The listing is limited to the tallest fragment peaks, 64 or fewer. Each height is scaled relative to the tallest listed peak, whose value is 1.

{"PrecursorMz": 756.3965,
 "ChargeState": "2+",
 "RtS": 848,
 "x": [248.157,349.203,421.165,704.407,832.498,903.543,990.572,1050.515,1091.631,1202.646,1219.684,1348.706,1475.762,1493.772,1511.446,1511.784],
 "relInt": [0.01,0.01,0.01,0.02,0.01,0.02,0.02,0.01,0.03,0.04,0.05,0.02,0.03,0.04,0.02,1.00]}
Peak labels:
- y2, 248.157
- y3, 349.203
- y6, 704.407
- y7, 832.498
- y8, 903.543
- y9, 990.572
- y10, 1091.631
- y11, 1219.684
- y12, 1348.706
- b3, 421.165
- b9, 1050.515
- y11-NH3, 1202.646
- p, 1511.784
Peptide: YEQTSAKELITTK
Chance of being right: 99%
Chemical formula: C66H110N16O24
Calculated mass: 1510.7879 Da
Precursor mass error: -6.2 ppm
Matched intensity: 94%
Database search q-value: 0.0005
Species: Rattus norvegicus
Observed mass: 1510.778 Da

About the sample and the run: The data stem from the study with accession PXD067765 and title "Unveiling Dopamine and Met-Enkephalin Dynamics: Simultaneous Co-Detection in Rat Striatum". Derived from Rattus norvegicus. Released neuropeptides captured on C18 microbeads placed on striatal slices, eluted and analysed by nanoLC-nanoESI-TIMS-MS/MS on a Bruker timsTOF Pro 2. Experimental condition: material: striatal slice releasate; extract: C18 microbead capture. Undigested sample; no protease applied. Spectra were acquired on timsTOF Pro 2.